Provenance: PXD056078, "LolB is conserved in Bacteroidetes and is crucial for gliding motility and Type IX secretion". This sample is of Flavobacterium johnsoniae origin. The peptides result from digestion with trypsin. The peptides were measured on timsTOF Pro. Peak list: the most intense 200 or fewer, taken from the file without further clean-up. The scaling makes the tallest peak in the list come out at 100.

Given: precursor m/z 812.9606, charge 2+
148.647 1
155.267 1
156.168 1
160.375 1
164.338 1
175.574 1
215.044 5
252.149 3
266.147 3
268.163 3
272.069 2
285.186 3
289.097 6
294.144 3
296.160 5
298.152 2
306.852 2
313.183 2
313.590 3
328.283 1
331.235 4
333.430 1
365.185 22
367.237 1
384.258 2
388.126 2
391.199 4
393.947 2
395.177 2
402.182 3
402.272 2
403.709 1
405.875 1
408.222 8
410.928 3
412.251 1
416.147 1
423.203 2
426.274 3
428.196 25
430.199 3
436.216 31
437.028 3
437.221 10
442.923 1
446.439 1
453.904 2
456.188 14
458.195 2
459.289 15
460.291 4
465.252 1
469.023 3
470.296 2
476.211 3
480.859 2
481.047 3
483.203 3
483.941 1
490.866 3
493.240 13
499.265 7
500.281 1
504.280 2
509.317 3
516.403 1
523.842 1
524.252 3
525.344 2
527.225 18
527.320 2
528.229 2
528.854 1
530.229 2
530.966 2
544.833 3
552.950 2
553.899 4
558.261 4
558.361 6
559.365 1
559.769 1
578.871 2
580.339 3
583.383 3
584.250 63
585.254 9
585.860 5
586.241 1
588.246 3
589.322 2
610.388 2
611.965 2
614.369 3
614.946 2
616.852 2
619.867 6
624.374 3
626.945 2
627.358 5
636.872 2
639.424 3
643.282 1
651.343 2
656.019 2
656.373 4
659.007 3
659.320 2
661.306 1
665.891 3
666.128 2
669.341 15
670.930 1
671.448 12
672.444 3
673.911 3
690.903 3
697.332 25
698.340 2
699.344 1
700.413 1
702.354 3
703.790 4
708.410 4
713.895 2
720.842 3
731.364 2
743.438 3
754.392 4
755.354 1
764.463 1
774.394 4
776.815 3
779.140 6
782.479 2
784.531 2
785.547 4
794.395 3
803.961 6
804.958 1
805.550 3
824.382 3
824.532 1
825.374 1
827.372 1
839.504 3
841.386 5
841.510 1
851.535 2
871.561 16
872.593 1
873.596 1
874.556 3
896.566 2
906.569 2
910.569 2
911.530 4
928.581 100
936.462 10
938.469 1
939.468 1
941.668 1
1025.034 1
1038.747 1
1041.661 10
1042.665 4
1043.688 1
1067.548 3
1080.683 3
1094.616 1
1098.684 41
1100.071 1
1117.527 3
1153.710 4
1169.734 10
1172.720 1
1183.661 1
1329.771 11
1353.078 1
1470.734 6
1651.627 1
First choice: (pyro)-QLAC(cam)AGIGSLLVGAALK
Confidence in the match: confident
PTMs: cyclisation to pyroglutamate on the N-terminus and carbamidomethylation on C4
Molecular formula: C72H125N19O21S
Calculated mass: 1623.9018 Da
Precursor mass error: +3.0 ppm
Explained intensity: 55%
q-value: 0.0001
Species: Flavobacterium johnsoniae
Stretches of unproven order: Q1-A3, A15-K17
Assigned peaks:
y3 331.235
y4 402.272
y5 459.289
y6 558.361
y7 671.448
y8 784.531
y9 871.561
y10 928.581
y11 1041.661
y12 1098.684
y13 1169.734
y14 1329.771
b3 296.160
b4 456.188
b5 527.225
b6 584.250
b7 697.332
b9 841.386
b11 1067.548
y8-NH3²⁺ 384.258
y10-H2O 910.569
y12-H2O 1080.683
y14-H2O²⁺ 656.373
b10-H2O 936.462
a3 268.163
a4 428.196
a7 669.341
prec-H2O²⁺ 803.961
C(cam)AG internal 289.097
C(cam)AGI internal 402.182
y5+i 460.291
b5+i 528.229
y6+i 559.365
b6+i 585.254
b7+i 698.340
b7+2i 699.344
y11+i 1042.665